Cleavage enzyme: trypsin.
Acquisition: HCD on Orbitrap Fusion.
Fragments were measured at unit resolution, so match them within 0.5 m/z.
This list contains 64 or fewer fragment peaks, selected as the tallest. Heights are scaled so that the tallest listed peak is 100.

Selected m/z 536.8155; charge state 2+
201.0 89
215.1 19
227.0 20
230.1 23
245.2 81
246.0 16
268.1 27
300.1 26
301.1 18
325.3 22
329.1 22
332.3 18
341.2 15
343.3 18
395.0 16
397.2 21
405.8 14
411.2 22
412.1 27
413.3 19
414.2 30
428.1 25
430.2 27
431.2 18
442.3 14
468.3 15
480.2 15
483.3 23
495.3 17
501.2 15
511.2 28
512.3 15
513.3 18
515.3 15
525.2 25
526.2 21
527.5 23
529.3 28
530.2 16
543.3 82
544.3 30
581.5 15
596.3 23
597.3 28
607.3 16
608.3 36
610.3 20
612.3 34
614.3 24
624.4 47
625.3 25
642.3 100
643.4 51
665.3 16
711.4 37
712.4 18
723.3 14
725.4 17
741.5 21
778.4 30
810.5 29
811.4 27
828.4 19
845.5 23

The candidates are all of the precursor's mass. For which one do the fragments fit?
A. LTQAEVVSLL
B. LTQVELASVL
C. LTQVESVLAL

LTQAEVVSLL, labeled A. Looking at matched b and y ions, we get 11 for A, 3 for B and 3 for C.

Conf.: high
Peak annotations:
| m/z | ion |
|---|---|
| 245.2 | y2 |
| 332.3 | y3 |
| 215.1 | b2 |
| 343.3 | b3 |
| 414.2 | b4 |
| 543.3 | b5 |
| 642.3 | b6 |
| 741.5 | b7 |
| 828.4 | b8 |
| 325.3 | b3-H2O |
| 397.2 | b4-NH3 |
| 624.4 | b6-H2O |
| 723.3 | b7-H2O |
| 810.5 | b8-H2O |
| 544.3 | b5 isotope |
| 643.4 | b6 isotope |